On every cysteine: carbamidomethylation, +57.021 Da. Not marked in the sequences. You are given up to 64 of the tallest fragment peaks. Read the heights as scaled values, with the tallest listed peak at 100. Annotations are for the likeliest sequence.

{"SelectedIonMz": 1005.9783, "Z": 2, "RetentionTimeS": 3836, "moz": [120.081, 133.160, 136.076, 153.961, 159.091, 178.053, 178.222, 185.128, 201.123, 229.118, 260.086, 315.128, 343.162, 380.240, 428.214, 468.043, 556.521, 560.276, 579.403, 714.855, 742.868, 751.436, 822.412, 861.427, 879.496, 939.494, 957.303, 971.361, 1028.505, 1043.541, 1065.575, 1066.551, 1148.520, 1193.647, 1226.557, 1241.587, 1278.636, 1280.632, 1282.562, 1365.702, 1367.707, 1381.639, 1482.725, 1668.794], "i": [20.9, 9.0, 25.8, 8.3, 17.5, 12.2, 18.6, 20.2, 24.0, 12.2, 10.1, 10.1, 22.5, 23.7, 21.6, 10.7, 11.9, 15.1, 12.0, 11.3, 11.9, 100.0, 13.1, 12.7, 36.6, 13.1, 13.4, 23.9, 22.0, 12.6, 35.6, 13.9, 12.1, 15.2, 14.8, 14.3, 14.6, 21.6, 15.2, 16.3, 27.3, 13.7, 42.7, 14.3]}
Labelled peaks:
y1 +R[+10.0083]: 185.128
y3 +QD: 428.214
y6 +PLI: 751.436
y7 +Q: 879.496
y8 +W: 1065.575
y11 +SSQ: 1367.707
y12 +D: 1482.725
y13 +W: 1668.794
b2 +DI: 229.118
b3 +N: 343.162
a2: 201.123
W immonium: 159.091
Best candidate: DINWDSSQWQPLIQDR[+10.0083] 0.99
Mods: a heavy SILAC label on R16
Calculated monoisotopic mass: 2009.9471 Da
Precursor mass error: -2.5 ppm
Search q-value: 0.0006
Organism: Homo sapiens
Stretches of unproven order: D1-I2, S6-Q8, P11-I13, Q14-D15

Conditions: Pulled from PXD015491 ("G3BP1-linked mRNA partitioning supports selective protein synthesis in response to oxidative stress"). The analysed material came from Homo sapiens. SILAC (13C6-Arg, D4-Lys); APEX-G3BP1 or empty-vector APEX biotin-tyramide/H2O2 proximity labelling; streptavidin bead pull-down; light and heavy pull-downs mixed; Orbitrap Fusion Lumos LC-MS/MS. Sample details: strain: PC-3; material: cells; extract: streptavidin pull-down of APEX-biotinylated proteins; silac mix: light empty-vector APEX control and heavy APEX-G3BP1. The sample was digested using trypsin. For these measurements the instrument was Orbitrap Fusion Lumos and fragmentation was done by HCD.